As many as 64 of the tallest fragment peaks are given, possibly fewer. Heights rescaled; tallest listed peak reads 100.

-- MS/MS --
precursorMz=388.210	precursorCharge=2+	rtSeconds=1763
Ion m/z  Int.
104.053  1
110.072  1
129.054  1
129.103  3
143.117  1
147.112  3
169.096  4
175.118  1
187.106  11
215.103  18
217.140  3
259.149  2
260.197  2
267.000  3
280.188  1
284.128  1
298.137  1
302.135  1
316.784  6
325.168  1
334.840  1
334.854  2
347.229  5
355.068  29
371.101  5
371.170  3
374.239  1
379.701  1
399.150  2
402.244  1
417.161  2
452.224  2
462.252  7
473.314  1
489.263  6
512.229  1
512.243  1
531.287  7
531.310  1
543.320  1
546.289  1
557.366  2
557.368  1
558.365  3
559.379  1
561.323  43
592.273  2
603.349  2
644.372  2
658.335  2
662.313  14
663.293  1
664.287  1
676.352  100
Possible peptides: {"VDVDSLK": "50%", "VDVDSIK": "50%"}
I/L variants: identical fragment masses.
Observed mass: 774.405 Da
Assigned peaks (first sequence): y1-H2O+ = 129.103 | y1+ = 147.112 | a2+ = 187.106 | b2+ = 215.103 | y2+ = 260.197 | internal VDS = 302.135 | y3+ = 347.229 | precursor-NH3++ = 379.701 | internal DVDS = 417.161 | y4+ = 462.252 | y5-H2O+ = 543.320 | y5+ = 561.323 | y6-H2O+ = 658.335 | y6+ = 676.352

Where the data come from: Proteolysis: trypsin. Acquisition was done on Orbitrap Fusion.